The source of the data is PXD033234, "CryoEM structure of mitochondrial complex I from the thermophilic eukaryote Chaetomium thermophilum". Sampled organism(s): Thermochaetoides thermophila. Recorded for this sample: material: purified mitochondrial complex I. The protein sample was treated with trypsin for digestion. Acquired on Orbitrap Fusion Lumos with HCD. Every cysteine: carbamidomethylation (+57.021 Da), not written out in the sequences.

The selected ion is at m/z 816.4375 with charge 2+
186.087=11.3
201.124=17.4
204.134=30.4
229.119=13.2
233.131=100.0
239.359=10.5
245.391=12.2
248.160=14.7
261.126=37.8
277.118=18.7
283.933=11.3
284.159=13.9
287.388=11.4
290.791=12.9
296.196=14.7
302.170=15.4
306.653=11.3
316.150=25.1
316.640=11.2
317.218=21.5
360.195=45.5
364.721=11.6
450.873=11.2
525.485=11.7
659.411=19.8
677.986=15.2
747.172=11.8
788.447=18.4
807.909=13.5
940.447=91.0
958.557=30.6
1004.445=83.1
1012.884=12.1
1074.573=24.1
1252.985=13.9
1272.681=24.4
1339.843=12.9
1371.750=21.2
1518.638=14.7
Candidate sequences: {"M(+15.99)IVENAGLEGSVVIGK": 0.90}
Mods: oxidation on M1 | Molecular formula: C70H122N18O24S | Calculated mass: 1630.8600 Da | Bond coverage: 7 of 15 | Protein's organism: Chaetomium thermophilum | Precursor neutral mass: 1630.860 Da | Residues the ladder does not order: M1-I2, E4-A6, G7-L8, G10-V13, G15-K16
Assignments:
186.087=11.3 <int(NA)>
201.124=17.4 <int(VE-CO)>
204.134=30.4 <y2>
229.119=13.2 <int(VE)>
233.131=100.0 <a2>
239.359=10.5 <unknown>
245.391=12.2 <unknown>
248.160=14.7 <unknown>
261.126=37.8 <b2>
277.118=18.7 <unknown>
283.933=11.3 <unknown>
284.159=13.9 <unknown>
287.388=11.4 <unknown>
290.791=12.9 <unknown>
296.196=14.7 <b3-CH4SO>
302.170=15.4 <unknown>
306.653=11.3 <unknown>
316.150=25.1 <unknown>
316.640=11.2 <unknown>
317.218=21.5 <y3>
360.195=45.5 <b3>
364.721=11.6 <unknown>
450.873=11.2 <unknown>
525.485=11.7 <unknown>
659.411=19.8 <y7>
677.986=15.2 <unknown>
747.172=11.8 <unknown>
788.447=18.4 <y8>
807.909=13.5 <unknown>
940.447=91.0 <unknown>
958.557=30.6 <y10>
1004.445=83.1 <unknown>
1012.884=12.1 <unknown>
1074.573=24.1 <unknown>
1252.985=13.9 <unknown>
1272.681=24.4 <y13>
1339.843=12.9 <unknown>
1371.750=21.2 <y14>
1518.638=14.7 <unknown>